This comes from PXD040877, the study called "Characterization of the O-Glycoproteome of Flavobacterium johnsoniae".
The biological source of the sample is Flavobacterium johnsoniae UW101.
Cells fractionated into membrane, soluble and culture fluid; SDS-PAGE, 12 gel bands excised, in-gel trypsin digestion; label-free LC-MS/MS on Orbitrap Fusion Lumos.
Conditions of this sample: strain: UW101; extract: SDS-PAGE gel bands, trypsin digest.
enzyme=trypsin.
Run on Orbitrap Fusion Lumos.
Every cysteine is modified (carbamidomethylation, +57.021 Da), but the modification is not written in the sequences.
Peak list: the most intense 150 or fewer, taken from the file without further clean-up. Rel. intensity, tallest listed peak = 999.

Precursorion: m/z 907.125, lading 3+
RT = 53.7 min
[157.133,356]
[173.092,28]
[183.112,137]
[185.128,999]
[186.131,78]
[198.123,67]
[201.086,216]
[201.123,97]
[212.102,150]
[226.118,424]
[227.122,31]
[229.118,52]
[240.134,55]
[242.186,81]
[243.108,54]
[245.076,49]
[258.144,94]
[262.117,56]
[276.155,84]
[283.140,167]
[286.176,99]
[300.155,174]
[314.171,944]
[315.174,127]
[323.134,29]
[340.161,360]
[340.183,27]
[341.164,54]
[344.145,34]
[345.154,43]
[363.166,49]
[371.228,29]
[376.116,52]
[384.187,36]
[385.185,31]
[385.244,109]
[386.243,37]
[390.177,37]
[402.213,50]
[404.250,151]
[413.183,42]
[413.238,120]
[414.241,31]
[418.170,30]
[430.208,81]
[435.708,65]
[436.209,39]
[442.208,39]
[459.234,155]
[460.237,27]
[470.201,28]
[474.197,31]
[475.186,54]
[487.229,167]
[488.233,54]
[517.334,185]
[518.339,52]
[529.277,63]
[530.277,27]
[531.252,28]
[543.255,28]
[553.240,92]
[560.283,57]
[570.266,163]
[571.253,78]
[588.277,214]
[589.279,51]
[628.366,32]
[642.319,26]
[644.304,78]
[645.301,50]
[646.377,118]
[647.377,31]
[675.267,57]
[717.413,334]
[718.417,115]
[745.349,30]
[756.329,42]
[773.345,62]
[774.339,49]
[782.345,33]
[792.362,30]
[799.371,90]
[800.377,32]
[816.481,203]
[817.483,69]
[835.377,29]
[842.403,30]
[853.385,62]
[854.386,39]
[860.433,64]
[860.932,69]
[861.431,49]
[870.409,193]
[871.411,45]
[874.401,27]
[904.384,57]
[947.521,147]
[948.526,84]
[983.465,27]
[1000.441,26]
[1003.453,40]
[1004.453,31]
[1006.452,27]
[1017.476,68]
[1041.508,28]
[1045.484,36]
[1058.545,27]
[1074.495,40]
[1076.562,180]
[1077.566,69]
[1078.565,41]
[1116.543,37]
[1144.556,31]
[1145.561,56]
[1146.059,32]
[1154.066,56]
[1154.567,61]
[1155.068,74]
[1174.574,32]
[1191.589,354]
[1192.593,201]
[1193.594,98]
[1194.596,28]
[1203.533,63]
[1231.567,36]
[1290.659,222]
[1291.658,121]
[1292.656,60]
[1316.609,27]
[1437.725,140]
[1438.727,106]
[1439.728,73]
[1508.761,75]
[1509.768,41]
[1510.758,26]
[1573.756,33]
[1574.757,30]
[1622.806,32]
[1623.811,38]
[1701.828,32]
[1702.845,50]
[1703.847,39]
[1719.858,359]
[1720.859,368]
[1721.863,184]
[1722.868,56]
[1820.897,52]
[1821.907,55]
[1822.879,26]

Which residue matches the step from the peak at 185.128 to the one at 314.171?
Subtraction gives 129.043, which matches the residue mass of glutamate (E) (129.043).

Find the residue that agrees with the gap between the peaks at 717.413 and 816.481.
The observed gap, 99.068, agrees with the residue mass of valine (V), 99.068.

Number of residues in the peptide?
Peptide length = 24 residues.

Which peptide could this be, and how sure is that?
{"IAEVPQNFTPNAFVDEMVAELKEK": "99%"}

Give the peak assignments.
157.133 is a2+ | 173.092 is internal-AE-CO | 185.128 is b2+ | 186.131 is b2+ M+1 | 198.123 is internal-PQ-CO | 201.086 is internal-AE | 201.123 is internal-EV-CO | 212.102 is internal-PN | 226.118 is internal-PQ | 227.122 is internal-PQ M+1 | 229.118 is internal-EV | 242.186 is internal-LK | 243.108 is internal-QN | 245.076 is internal-DE | 258.144 is y2-H2O+ | 262.117 is internal-NF | 276.155 is y2+ | 283.140 is internal-PNA | 286.176 is a3+ | 300.155 is internal-AEV | 314.171 is b3+ | 315.174 is b3+ M+1 | 340.161 is internal-PQN | 341.164 is internal-PQN M+1 | 344.145 is internal-VDE | 345.154 is internal-NFT-H2O | 363.166 is internal-NFT | 371.228 is internal-ELK | 376.116 is internal-DEM | 384.187 is internal-TPNA | 385.244 is a4+ | 386.243 is y3-H2O+ | 390.177 is internal-QNF | 404.250 is y3+ | 413.238 is b4+ | 414.241 is b4+ M+1 | 430.208 is internal-PNAF | 475.186 is internal-VDEM | 487.229 is internal-PQNF | 488.233 is internal-PQNF M+1 | 517.334 is y4+ | 518.339 is y4+ M+1 | 529.277 is internal-PNAFV | 530.277 is internal-PNAFV M+1 | 588.277 is internal-PQNFT | 589.279 is internal-PQNFT M+1 | 628.366 is y5-H2O+ | 644.304 is internal-PNAFVD | 646.377 is y5+ | 647.377 is y5+ M+1 | 717.413 is y6+ | 718.417 is y6+ M+1 | 816.481 is y7+ | 817.483 is y7+ M+1 | 860.433 is y15++ | 860.932 is y15++ M+1 | 861.431 is y15++ M+2 | 947.521 is y8+ | 948.526 is y8+ M+1 | 1041.508 is y18++ | 1058.545 is y9-H2O+ | 1076.562 is y9+ | 1077.566 is y9+ M+1 | 1078.565 is y9+ M+2 | 1145.561 is y20-NH3++ | 1146.059 is y20-NH3++ M+1 | 1154.066 is y20++ | 1154.567 is y20++ M+1 | 1155.068 is y20++ M+2 | 1174.574 is y10-NH3+ | 1191.589 is y10+ | 1192.593 is y10+ M+1 | 1193.594 is y10+ M+2 | 1194.596 is y10+ M+3 | 1290.659 is y11+ | 1291.658 is y11+ M+1 | 1292.656 is y11+ M+2 | 1437.725 is y12+ | 1438.727 is y12+ M+1 | 1439.728 is y12+ M+2 | 1508.761 is y13+ | 1509.768 is y13+ M+1 | 1622.806 is y14+ | 1623.811 is y14+ M+1 | 1702.845 is y15-NH3+ | 1703.847 is y15-NH3+ M+1 | 1719.858 is y15+ | 1720.859 is y15+ M+1 | 1721.863 is y15+ M+2 | 1722.868 is y15+ M+3 | 1820.897 is y16+ | 1821.907 is y16+ M+1

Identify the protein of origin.
GMP synthase [glutamine-hydrolyzing] (guaA, A5FHB4), residues 187 to 210.

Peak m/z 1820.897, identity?
That's y16+ at m/z 1820.897, in other words the last 16 residues (TPNAFVDEMVAELKEK), charge 1+.

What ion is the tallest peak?
You are looking at b2+ at m/z 185.128, which corresponds to the first 2 residues (IA), charge 1+.

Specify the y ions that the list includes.
y2, y3, y4, y5, y6, y7, y8, y9, y10, y11, y12, y13, y14, y15, y16, y18 and y20.